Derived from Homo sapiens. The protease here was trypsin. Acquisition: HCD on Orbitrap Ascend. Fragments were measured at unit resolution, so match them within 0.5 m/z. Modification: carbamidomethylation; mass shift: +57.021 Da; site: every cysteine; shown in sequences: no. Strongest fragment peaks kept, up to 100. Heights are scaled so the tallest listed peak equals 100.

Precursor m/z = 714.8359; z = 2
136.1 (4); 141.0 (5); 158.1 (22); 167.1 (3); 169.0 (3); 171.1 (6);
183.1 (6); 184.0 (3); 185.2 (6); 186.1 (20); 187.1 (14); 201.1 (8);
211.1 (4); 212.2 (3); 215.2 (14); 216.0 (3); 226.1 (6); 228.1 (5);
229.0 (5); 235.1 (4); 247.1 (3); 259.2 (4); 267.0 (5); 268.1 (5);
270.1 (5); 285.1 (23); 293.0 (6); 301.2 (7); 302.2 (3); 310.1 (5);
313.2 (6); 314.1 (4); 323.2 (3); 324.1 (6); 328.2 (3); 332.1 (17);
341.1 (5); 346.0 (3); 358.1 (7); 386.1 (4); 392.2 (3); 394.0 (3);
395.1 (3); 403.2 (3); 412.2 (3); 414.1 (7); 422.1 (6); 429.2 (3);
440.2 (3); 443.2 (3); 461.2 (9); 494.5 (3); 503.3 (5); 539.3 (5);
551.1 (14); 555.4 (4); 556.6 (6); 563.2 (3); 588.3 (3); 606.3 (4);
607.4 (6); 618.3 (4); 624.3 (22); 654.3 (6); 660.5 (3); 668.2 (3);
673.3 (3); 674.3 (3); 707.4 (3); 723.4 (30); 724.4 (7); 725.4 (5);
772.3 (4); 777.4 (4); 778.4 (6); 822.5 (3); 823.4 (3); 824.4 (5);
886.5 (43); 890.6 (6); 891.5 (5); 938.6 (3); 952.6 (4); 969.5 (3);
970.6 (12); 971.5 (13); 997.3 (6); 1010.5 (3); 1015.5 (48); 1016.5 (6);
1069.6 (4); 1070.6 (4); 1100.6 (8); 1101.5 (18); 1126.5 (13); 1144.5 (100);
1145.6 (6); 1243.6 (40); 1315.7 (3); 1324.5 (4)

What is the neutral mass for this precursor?
(m/z − 1.00728) × 2 = 1427.657 Da.

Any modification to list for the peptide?
Yes; a heavy SILAC label on R11.

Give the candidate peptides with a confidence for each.
NAVEEYVYEFR(+10.01)
Est. probability: 0.99

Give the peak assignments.
y1 at 185.2, y2 at 332.1, y3 at 461.2, y4 at 624.3, y5 at 723.4, y6 at 886.5, y7 at 1015.5, y8 at 1144.5, y9 at 1243.6, b2 at 186.1, b3 at 285.1, b4 at 414.1, y3-H2O at 443.2, y4-H2O at 606.3, y8-H2O at 1126.5, b2-NH3 at 169.0, b3-H2O at 267.0, b3-NH3 at 268.1, a2 at 158.1, a4 at 386.1, a7 at 777.4, imm Y at 136.1, y5 isotope at 724.4, y7 isotope at 1016.5, y8 isotope at 1145.6

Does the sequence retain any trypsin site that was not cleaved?
It has none.

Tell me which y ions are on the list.
y1, y2, y3, y4, y5, y6, y7, y8 and y9.

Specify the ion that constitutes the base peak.
What appears at m/z 1144.5 is y8, namely the last 8 residues (EEYVYEFR), charge 1+.